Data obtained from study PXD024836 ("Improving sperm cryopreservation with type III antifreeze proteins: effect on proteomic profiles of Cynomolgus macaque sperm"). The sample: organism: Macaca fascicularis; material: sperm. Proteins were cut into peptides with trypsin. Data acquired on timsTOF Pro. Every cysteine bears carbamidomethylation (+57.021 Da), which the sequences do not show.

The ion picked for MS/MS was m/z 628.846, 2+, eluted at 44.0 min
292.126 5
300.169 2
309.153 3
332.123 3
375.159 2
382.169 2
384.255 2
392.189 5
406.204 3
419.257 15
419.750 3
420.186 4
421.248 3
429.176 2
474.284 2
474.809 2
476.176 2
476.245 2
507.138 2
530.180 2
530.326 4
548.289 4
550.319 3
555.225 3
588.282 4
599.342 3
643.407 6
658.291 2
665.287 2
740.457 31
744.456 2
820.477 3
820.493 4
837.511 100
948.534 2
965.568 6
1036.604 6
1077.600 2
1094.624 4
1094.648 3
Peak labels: 530.326 = y4; 643.407 = y5 +I; 740.457 = y6 +P; 837.511 = y7 +P; 419.257 = y7++; 965.568 = y8 +Q; 1036.604 = y9 +A; 292.126 = b3 +YGA; 420.186 = b4 +Q; 384.255 = y3-NH3; 820.477 = y7-NH3; 948.534 = y8-NH3; 474.284 = y8-H2O++; 392.189 = a4; 550.319 = internal PPIEL
Candidates:
1) YGAQPPIELLR | 0.65
2) YGAQPPLELIR | 0.30
Leucine and isoleucine cannot be told apart here.
Observed mass: 1255.677 Da